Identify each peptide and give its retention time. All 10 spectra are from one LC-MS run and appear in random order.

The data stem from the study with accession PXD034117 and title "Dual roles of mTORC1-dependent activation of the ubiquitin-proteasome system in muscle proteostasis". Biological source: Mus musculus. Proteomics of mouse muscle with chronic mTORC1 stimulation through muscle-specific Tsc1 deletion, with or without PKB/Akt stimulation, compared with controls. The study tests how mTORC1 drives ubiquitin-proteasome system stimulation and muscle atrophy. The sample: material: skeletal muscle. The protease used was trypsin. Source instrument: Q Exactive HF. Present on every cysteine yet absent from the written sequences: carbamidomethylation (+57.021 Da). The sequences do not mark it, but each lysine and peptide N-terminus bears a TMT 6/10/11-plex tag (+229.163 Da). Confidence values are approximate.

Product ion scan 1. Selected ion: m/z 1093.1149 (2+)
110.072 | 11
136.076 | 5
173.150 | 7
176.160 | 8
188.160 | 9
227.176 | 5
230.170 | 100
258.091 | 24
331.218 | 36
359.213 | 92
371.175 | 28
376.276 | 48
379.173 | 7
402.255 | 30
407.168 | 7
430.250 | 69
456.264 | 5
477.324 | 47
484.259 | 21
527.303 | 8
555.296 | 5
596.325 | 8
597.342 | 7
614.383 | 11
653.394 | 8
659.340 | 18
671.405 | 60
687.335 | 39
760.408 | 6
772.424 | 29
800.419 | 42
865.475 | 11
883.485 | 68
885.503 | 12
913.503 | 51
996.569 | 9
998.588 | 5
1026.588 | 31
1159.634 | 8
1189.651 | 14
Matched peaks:
| m/z | ion |
|---|---|
| 376.276 | y1 +K |
| 477.324 | y2 +T |
| 614.383 | y3 +H |
| 671.405 | y4 +G |
| 883.485 | y6 +PD |
| 996.569 | y7 +I |
| 1159.634 | y8 +Y |
| 359.213 | b1 +E |
| 430.250 | b2 +A |
| 527.303 | b3 +P |
| 687.335 | b4 +C |
| 800.419 | b5 +I |
| 913.503 | b6 +L |
| 1026.588 | b7 +I |
| 1189.651 | b8 +Y |
| 653.394 | y4-H2O |
| 865.475 | y6-H2O |
| 331.218 | a1 |
| 402.255 | a2 |
| 659.340 | a4 |
| 772.424 | a5 |
| 885.503 | a6 |
| 998.588 | a7 |
| 227.176 | int IL |
| 258.091 | int PC |
| 371.175 | int PCI |
| 407.168 | int PDGH |
| 484.259 | int PCIL |
| 597.342 | int PCILI |
| 760.408 | int PCILIY |
| 110.072 | immonium H |
| 136.076 | immonium Y |
| 230.170 | tag ion |
Possible identities:
  EAPCILIYIPDGHTK, almost certain, 99%
Recorded at 71.7 min

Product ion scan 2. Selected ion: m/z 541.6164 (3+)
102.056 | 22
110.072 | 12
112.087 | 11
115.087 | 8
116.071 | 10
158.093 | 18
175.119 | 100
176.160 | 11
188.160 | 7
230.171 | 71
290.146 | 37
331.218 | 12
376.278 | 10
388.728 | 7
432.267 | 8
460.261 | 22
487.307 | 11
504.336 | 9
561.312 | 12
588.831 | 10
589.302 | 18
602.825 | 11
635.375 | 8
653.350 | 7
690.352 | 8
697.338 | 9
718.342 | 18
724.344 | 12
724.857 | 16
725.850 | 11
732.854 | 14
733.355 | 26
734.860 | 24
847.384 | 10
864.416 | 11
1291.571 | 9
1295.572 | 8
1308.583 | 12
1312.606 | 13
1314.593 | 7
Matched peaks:
| m/z | ion |
|---|---|
| 175.119 | y1 +R |
| 290.146 | y2 +D |
| 388.728 | y4(2+) +KE |
| 331.218 | b1 +T |
| 460.261 | b2 +E |
| 589.302 | b3 +E |
| 718.342 | b4 +E |
| 847.384 | b5 +E |
| 602.825 | b6(2+) +K |
| 724.857 | b8(2+) +ED |
| 158.093 | y1-NH3 |
| 432.267 | a2 |
| 561.312 | a3 |
| 690.352 | a4 |
| 487.307 | int EK |
| 102.056 | immonium E |
| 112.087 | immonium R-NH3 |
| 230.171 | tag ion |
Possible identities:
  TEEEEKEDR, almost certain, 99%
Recorded at 18.1 min

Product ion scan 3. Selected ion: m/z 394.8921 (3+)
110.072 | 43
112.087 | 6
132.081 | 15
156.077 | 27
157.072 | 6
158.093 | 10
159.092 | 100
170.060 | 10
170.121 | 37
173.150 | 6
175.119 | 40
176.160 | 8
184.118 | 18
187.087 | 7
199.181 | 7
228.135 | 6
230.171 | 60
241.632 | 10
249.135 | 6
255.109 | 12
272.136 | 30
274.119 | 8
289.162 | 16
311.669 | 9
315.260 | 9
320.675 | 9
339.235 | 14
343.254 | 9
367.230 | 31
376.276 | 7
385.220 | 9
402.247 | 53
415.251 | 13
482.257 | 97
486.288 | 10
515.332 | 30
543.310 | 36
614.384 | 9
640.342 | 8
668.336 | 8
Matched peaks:
| m/z | ion |
|---|---|
| 175.119 | y1 +R |
| 289.162 | y2 +N |
| 402.247 | y3 +I |
| 515.332 | y4 +I |
| 367.230 | b1 +H |
| 184.118 | b1(2+) |
| 482.257 | b2 +D |
| 241.632 | b2(2+) |
| 668.336 | b3 +W |
| 158.093 | y1-NH3 |
| 272.136 | y2-NH3 |
| 385.220 | y3-NH3 |
| 339.235 | a1 |
| 640.342 | a3 |
| 228.135 | int IN |
| 110.072 | immonium H |
| 112.087 | immonium R-NH3 |
| 159.092 | immonium W |
| 230.171 | tag ion |
Possible identities:
  HDWIINR, almost certain, 99%
Recorded at 35.5 min

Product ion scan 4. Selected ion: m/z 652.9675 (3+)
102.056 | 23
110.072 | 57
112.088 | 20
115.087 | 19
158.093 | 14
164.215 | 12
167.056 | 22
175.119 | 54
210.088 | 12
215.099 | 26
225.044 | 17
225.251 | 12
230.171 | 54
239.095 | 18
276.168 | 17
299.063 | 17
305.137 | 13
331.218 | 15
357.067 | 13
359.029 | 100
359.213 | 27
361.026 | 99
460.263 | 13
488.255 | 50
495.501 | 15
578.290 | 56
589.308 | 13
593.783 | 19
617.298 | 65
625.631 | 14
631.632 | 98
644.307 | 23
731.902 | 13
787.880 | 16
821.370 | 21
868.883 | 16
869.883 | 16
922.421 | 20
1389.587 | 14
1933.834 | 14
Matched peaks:
| m/z | ion |
|---|---|
| 175.119 | y1 +R |
| 276.168 | y2 +T |
| 578.290 | y5 +STN |
| 821.370 | y7 +NE |
| 922.421 | y8 +T |
| 359.213 | b1 +E |
| 488.255 | b2 +E |
| 617.298 | b3 +E |
| 158.093 | y1-NH3 |
| 331.218 | a1 |
| 460.263 | a2 |
| 589.308 | a3 |
| 631.632 | precursor-CH4SO(3+) |
| 102.056 | immonium E |
| 112.088 | immonium R-NH3 |
| 230.171 | tag ion |
Possible identities:
  EEEM[+15.9949]RDTNESTNTR, almost certain, 99%
Recorded at 13.8 min

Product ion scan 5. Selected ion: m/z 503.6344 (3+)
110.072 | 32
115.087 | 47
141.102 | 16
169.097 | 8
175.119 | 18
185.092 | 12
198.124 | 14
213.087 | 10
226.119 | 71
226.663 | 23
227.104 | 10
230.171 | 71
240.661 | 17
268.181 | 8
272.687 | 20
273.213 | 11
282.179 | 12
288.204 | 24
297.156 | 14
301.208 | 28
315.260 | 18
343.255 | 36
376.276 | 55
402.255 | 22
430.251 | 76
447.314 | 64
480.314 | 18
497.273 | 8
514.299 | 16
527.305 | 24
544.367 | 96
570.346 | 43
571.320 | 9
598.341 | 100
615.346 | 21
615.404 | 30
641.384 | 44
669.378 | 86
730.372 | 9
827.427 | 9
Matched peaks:
| m/z | ion |
|---|---|
| 376.276 | y1 +K |
| 447.314 | y2 +A |
| 544.367 | y3 +P |
| 272.687 | y3(2+) |
| 615.404 | y4 +A |
| 301.208 | b1 +A |
| 430.251 | b2 +E |
| 527.305 | b3 +P |
| 598.341 | b4 +A |
| 669.378 | b5 +A |
| 273.213 | a1 |
| 402.255 | a2 |
| 570.346 | a4 |
| 641.384 | a5 |
| 141.102 | int PA-CO |
| 169.097 | int PA |
| 198.124 | int PQ-CO |
| 226.119 | int PQ |
| 227.104 | int EP |
| 297.156 | int APQ |
| 230.171 | tag ion |
Possible identities:
  AEPAAPQAPAK, almost certain, 99%
Recorded at 29.7 min

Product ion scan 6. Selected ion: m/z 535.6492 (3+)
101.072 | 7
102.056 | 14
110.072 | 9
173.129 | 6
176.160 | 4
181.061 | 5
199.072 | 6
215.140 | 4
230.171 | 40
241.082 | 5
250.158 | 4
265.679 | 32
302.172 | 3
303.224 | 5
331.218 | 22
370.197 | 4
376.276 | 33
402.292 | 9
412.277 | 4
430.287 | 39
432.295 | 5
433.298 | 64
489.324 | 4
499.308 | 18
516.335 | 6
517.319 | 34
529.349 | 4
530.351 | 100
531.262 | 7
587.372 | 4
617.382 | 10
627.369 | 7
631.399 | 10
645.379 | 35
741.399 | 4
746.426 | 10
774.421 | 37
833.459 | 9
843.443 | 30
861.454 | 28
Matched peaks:
| m/z | ion |
|---|---|
| 376.276 | y1 +K |
| 433.298 | y2 +G |
| 530.351 | y3 +P |
| 265.679 | y3(2+) |
| 631.399 | y4 +T |
| 331.218 | b1 +T |
| 430.287 | b2 +V |
| 517.319 | b3 +S |
| 645.379 | b4 +Q |
| 774.421 | b5 +E |
| 861.454 | b6 +S |
| 412.277 | b2-H2O |
| 499.308 | b3-H2O |
| 627.369 | b4-H2O |
| 843.443 | b6-H2O |
| 303.224 | a1 |
| 402.292 | a2 |
| 489.324 | a3 |
| 617.382 | a4 |
| 746.426 | a5 |
| 833.459 | a6 |
| 215.140 | int LT |
| 302.172 | int SLT |
| 101.072 | immonium Q |
| 102.056 | immonium E |
| 230.171 | tag ion |
Possible identities:
  TVSQESLTPGK, almost certain, 99%
Recorded at 35.7 min

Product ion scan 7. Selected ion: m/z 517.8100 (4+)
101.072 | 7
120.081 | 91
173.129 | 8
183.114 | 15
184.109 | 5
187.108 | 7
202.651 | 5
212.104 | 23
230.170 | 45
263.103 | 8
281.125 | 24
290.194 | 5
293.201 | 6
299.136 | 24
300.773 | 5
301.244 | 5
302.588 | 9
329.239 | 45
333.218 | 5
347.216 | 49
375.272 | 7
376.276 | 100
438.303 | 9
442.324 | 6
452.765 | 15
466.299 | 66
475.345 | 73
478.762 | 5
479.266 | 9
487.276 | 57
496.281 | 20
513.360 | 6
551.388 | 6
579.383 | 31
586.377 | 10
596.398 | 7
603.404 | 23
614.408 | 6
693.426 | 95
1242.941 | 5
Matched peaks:
| m/z | ion |
|---|---|
| 376.276 | y1 +K |
| 475.345 | y2 +V |
| 603.404 | y3 +Q |
| 329.239 | b1 +V |
| 466.299 | b2 +H |
| 579.383 | b3 +I |
| 290.194 | b3(2+) |
| 693.426 | b4 +N |
| 347.216 | b4(2+) |
| 452.765 | b6(2+) +PN |
| 496.281 | b7(2+) +S |
| 586.377 | y3-NH3 |
| 487.276 | b7-H2O(2+) |
| 301.244 | a1 |
| 438.303 | a2 |
| 551.388 | a3 |
| 184.109 | int NP-CO |
| 212.104 | int NP |
| 263.103 | int FD |
| 281.125 | int PNS-H2O |
| 299.136 | int PNS |
| 101.072 | immonium Q |
| 120.081 | immonium F |
| 230.170 | tag ion |
Possible identities:
  VHINPNSLFDVQVK, highly likely, 90%
Recorded at 68.8 min

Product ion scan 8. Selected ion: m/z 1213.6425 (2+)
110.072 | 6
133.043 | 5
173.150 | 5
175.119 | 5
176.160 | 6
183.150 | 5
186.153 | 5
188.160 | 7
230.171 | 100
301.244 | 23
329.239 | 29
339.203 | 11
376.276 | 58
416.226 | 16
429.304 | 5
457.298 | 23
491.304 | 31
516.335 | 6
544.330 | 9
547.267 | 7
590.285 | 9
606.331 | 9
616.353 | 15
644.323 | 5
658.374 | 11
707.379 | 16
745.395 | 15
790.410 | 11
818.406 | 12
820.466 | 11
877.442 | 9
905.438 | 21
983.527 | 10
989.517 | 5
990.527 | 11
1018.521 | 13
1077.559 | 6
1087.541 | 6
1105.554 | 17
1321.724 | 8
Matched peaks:
| m/z | ion |
|---|---|
| 376.276 | y1 +K |
| 491.304 | y2 +D |
| 606.331 | y3 +D |
| 707.379 | y4 +T |
| 820.466 | y5 +L |
| 983.527 | y6 +Y |
| 1321.724 | y9 +PIQ |
| 329.239 | b1 +V |
| 457.298 | b2 +Q |
| 544.330 | b3 +S |
| 658.374 | b4 +N |
| 818.406 | b5 +C |
| 905.438 | b6 +S |
| 1018.521 | b7 +L |
| 1105.554 | b8 +S |
| 1087.541 | b8-H2O |
| 301.244 | a1 |
| 429.304 | a2 |
| 516.335 | a3 |
| 790.410 | a5 |
| 877.442 | a6 |
| 990.527 | a7 |
| 1077.559 | a8 |
| 339.203 | int PIQ |
| 133.043 | immonium C(cam) |
| 230.171 | tag ion |
Possible identities:
  VQSNCSLSPIQYLTDDK, almost certain, 99%
Recorded at 74.9 min

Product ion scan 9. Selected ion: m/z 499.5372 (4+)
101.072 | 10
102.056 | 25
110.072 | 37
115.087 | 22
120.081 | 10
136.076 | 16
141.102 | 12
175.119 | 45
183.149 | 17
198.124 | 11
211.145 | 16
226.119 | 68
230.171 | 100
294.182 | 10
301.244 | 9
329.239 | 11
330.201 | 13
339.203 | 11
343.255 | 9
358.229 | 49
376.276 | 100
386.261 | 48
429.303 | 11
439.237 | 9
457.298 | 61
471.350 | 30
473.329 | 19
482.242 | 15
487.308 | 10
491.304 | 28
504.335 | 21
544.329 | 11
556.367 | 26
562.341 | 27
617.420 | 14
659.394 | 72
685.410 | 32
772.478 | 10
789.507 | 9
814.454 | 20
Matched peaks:
| m/z | ion |
|---|---|
| 376.276 | y1 +K |
| 491.304 | y2 +D |
| 562.341 | y3 +A |
| 659.394 | y4 +P |
| 330.201 | y4(2+) |
| 772.478 | y5 +L |
| 358.229 | b1 +Q |
| 457.298 | b2 +V |
| 556.367 | b3 +V |
| 685.410 | b4 +E |
| 814.454 | b5 +E |
| 544.329 | y3-H2O |
| 429.303 | a2 |
| 183.149 | int LP-CO |
| 198.124 | int PQ-CO |
| 211.145 | int LP |
| 226.119 | int PQ |
| 339.203 | int PQL |
| 101.072 | immonium Q |
| 102.056 | immonium E |
| 230.171 | tag ion |
Possible identities:
  QVVEEPSPQLPADK, almost certain, 99%
Recorded at 50.7 min

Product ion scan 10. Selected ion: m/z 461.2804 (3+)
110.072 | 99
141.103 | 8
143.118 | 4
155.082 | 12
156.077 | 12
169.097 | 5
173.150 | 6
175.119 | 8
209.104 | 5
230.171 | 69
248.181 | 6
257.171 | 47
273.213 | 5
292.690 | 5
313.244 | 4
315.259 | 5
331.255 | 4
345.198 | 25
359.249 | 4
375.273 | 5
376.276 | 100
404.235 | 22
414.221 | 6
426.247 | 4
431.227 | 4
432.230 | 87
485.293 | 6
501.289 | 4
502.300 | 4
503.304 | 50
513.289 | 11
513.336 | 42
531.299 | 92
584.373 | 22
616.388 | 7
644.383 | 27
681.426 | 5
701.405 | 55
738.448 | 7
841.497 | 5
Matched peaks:
| m/z | ion |
|---|---|
| 376.276 | y1 +K |
| 513.336 | y2 +H |
| 257.171 | y2(2+) |
| 584.373 | y3 +A |
| 292.690 | y3(2+) |
| 681.426 | y4 +P |
| 738.448 | y5 +G |
| 345.198 | b1 +D |
| 432.230 | b2 +S |
| 531.299 | b3 +V |
| 644.383 | b4 +L |
| 701.405 | b5 +G |
| 359.249 | y1-NH3 |
| 414.221 | b2-H2O |
| 513.289 | b3-H2O |
| 404.235 | a2 |
| 503.304 | a3 |
| 616.388 | a4 |
| 141.103 | int PA-CO |
| 155.082 | int GP |
| 169.097 | int PA |
| 209.104 | int AH |
| 110.072 | immonium H |
| 230.171 | tag ion |
Possible identities:
  DSVLGPAHK, almost certain, 99%
Recorded at 28.3 min